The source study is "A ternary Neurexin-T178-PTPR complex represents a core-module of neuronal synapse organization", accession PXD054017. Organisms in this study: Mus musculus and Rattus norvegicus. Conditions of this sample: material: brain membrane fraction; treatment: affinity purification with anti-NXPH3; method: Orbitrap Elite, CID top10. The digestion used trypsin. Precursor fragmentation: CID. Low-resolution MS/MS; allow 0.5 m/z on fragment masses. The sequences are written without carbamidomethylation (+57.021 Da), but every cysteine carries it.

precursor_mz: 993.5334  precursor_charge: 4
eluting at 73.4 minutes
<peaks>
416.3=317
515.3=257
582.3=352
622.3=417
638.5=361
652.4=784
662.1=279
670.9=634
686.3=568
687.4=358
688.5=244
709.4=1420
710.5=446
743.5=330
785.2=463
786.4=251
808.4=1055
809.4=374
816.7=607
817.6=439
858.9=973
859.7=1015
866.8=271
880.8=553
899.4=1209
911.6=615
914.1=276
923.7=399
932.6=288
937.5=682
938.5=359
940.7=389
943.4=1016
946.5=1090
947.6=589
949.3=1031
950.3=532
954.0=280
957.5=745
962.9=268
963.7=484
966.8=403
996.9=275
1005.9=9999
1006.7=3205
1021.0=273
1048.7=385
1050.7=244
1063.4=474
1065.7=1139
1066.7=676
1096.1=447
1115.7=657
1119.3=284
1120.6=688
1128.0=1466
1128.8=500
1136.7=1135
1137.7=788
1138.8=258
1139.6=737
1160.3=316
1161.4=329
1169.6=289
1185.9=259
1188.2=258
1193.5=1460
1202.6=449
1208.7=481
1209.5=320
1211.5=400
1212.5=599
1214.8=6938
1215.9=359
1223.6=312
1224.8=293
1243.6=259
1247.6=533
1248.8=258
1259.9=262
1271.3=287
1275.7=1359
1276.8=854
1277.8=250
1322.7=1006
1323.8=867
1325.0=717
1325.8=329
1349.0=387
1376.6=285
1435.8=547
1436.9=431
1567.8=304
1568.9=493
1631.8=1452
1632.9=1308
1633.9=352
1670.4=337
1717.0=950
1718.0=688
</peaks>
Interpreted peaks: y4+ = 416.3, y5+ = 515.3, y6+ = 652.4, y7+ = 709.4, y7+ 13C = 710.5, y8+ = 808.4, y8+ 13C = 809.4, y16++ = 858.9, y25+++ = 899.4, b9+ = 911.6, y9+ = 937.5, y9+ 13C = 938.5, y19++ = 1005.9, y10+ = 1065.7, y10+ 13C = 1066.7, b22++ = 1128.0, y11+ = 1136.7, y11+ 13C = 1137.7, y35+++ = 1214.8, b13+ = 1275.7, b13+ 13C = 1276.8, y12+ = 1322.7, y12+ 13C = 1323.8, y13+ = 1435.8, y13+ 13C = 1436.9, b31++ = 1631.8, y16+ = 1717.0, y16+ 13C = 1718.0
Match: NSKPEAGARPPAVPIM[Oxidation]VNDPPVPALLWAQEVGHVLAGR at M+1 [0.90]; NSKPEAGARPPAVPIM[Oxidation]VN[Deamidated]DPPVPALLWAQEVGHVLAGR [0.05]
A deamidated peptide is hard to tell from a heavier isotope of the unmodified one.
Calculated monoisotopic mass: 3969.1047 Da
Intensity explained: 52%
Bonds covered: 15 of 37
Protein's organism: Mus musculus
Measured neutral mass: 3970.104 Da (M+1 peak)